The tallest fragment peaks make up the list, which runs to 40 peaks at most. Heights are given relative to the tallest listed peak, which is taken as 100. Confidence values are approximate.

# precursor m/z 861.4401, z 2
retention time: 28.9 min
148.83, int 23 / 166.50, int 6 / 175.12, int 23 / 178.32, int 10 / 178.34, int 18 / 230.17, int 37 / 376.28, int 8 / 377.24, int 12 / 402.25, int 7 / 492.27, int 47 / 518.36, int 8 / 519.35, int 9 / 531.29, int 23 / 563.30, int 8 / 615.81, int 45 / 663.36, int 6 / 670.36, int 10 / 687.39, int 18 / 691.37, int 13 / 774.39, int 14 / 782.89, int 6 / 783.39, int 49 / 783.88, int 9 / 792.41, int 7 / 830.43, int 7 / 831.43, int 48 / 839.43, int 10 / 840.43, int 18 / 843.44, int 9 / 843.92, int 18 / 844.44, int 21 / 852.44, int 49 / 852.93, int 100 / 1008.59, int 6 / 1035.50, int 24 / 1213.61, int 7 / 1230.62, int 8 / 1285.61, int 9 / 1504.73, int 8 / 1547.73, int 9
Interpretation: [+229.1629]-FDAQTGADREVQR
Posterior probability: 99%
PTMs: a TMT 6/10/11-plex tag on the N-terminus
Molecular formula: C69[13C]4H117N22[15N]O25
Theoretical neutral mass: 1720.8696 Da
Precursor error: -2.3 ppm
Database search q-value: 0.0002
Protein match: 26S proteasome regulatory subunit 6B (PSMC4, P43686)
Organism: Homo sapiens
Order taken from the database: G6-D8, V11-Q12
Fragment matches:
* 852.93 = parent-NH3++
* 852.44 = parent-H2O++
* 831.43 = b6-H2O
* 492.27 = b2
* 615.81 = y11++
* 230.17 = tag ion
* 1035.50 = b8
* 531.29 = y4
* 175.12 = y1
* 687.39 = y5
* 774.39 = b12++
* 691.37 = b4
* 377.24 = b1
* 670.36 = y5-NH3
* 563.30 = b3
* 1230.62 = y11
* 402.25 = y3
* 792.41 = b5
* 663.36 = a4

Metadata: Source organism: Homo sapiens. The peptides come from proteins digested with trypsin. The instrument in this experiment was Orbitrap Fusion Lumos; ions were fragmented by HCD.